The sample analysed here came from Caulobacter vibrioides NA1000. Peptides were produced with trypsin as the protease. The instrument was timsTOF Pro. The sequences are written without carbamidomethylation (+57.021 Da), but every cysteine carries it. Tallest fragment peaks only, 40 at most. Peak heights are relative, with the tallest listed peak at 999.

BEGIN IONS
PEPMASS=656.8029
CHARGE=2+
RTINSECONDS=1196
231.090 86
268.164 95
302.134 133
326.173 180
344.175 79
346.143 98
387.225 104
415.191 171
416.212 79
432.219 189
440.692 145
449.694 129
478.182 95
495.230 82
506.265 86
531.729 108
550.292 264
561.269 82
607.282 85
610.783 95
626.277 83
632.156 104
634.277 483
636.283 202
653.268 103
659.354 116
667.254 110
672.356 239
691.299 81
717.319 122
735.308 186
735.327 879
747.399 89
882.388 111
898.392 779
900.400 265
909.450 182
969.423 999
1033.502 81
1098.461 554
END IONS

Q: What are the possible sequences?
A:
1. LTEAYTSDAADR 99%

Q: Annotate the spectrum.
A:
969.423	y9
735.327	y7
898.392	y8
1098.461	y10
634.277	y6
432.219	y4
326.173	b3-H2O
415.191	y4-NH3
440.692	y8-H2O++
302.134	TEA internal
449.694	y8++
717.319	y7-H2O
344.175	b3

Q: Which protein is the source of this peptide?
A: Patatin family phospholipase domain protein (CCNA_02996, A0A0H3CAH3), residues 126 to 137.

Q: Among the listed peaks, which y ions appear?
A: y4, y6, y7, y8, y9 and y10.

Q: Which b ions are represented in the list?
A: b3.